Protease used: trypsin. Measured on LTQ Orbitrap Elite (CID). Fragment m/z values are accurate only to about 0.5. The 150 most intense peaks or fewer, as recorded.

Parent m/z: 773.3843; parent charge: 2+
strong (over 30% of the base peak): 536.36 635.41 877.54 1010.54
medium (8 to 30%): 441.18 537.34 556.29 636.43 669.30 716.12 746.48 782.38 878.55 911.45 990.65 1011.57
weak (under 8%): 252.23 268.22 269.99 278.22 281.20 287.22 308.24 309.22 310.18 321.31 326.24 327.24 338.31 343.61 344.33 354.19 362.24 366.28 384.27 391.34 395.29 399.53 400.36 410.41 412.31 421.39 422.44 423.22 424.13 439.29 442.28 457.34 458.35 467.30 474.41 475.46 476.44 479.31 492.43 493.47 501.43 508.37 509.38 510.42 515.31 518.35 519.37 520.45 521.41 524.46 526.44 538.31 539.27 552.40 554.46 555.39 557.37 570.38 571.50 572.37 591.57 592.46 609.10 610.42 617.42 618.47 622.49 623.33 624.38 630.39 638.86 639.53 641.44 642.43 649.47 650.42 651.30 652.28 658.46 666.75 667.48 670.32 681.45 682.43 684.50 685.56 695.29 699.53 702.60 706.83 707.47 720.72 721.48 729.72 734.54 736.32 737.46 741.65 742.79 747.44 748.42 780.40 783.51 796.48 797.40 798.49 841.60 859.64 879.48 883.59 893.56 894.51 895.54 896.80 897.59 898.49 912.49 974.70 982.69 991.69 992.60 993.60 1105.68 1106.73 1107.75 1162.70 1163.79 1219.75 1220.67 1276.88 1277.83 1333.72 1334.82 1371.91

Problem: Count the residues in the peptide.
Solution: Its length is 15 residues.

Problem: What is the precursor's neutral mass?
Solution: Mass (neutral) 1544.754 Da, computed as (m/z − 1.00728) × 2.

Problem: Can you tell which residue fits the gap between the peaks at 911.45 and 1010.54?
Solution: The interval measures 99.09 and matches valine (V), residue mass 99.07.

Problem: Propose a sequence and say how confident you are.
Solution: DPGGGGDLIEVPTYR
Probability correct: 99%
Competing matches: -

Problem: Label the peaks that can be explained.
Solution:
384.27  b5
423.22  b6-18
424.13  b6-18 13C
439.29  y3
441.18  b6
442.28  b6 13C
518.35  y4-18
519.37  y4-17
520.45  y4-17 13C
536.36  y4
537.34  y4 13C
556.29  b7
557.37  b7 13C
635.41  y5
636.43  y5 13C
651.30  b8-18
652.28  b8-18 13C
667.48  y13^2
669.30  b8
670.32  b8 13C
716.12  y14^2
746.48  y6-18
782.38  b9
783.51  b9 13C
877.54  y7
878.55  y7 13C
893.56  b10-18
894.51  b10-18 13C
911.45  b10
912.49  b10 13C
990.65  y8
991.69  y8 13C
1010.54  b11
1011.57  b11 13C
1105.68  y9
1106.73  y9 13C
1162.70  y10
1163.79  y10 13C
1219.75  y11
1220.67  y11 13C
1333.72  y13
1334.82  y13 13C

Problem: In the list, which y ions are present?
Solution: y3, y4, y5, y7, y8, y9, y10, y11, y13 and y14.

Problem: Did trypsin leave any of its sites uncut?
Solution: Missed cleavages: none.

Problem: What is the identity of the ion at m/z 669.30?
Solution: m/z 669.30, ion b8, the first 8 residues (DPGGGGDL), charge 1+.